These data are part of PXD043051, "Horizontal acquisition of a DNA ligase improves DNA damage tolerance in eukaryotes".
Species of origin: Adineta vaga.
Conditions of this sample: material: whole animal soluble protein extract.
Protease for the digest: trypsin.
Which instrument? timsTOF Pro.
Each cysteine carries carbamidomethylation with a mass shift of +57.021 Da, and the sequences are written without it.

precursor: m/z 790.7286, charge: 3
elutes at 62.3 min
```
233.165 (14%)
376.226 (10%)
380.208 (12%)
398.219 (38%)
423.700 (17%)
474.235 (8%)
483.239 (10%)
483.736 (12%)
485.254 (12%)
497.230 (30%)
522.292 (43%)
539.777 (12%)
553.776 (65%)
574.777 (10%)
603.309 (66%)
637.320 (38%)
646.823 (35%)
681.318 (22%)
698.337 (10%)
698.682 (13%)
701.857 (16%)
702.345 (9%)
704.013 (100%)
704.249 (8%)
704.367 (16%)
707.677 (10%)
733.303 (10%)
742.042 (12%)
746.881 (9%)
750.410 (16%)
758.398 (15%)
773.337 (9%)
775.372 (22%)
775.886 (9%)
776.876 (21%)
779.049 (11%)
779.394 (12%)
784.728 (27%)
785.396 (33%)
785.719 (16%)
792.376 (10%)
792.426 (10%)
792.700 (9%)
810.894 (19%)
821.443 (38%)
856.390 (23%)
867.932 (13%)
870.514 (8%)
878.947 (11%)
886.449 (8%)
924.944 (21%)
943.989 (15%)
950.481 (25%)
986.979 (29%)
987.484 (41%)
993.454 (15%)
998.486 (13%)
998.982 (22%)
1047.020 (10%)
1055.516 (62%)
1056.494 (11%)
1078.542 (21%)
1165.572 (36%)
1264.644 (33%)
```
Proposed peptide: FIHSENQHLVSQEALDFLDK, probability 0.50; FLHSENQHLVSQEALDFLDK, probability 0.50
Observed mass: 2369.164 Da
Ions assigned for the first candidate:
233.165,a2
380.208,b3-H2O
398.219,b3
485.254,b4
497.230,b8++
522.292,y4
539.777,y9++
553.776,b9++
574.777,y10-NH3++
603.309,b10++
637.320,y5
646.823,b11++
701.857,b12-H2O++
702.345,b12-NH3++
704.013,y18+++
750.410,y6
775.372,b13++
784.728,p-H2O+++
810.894,b14++
821.443,y7
856.390,b7
878.947,y15++
924.944,b16++
950.481,y8
986.979,y17++
987.484,y17++ isotope
993.454,b8
998.486,b17++
998.982,b17++ isotope
1055.516,y18++
1078.542,y9
1165.572,y10
1264.644,y11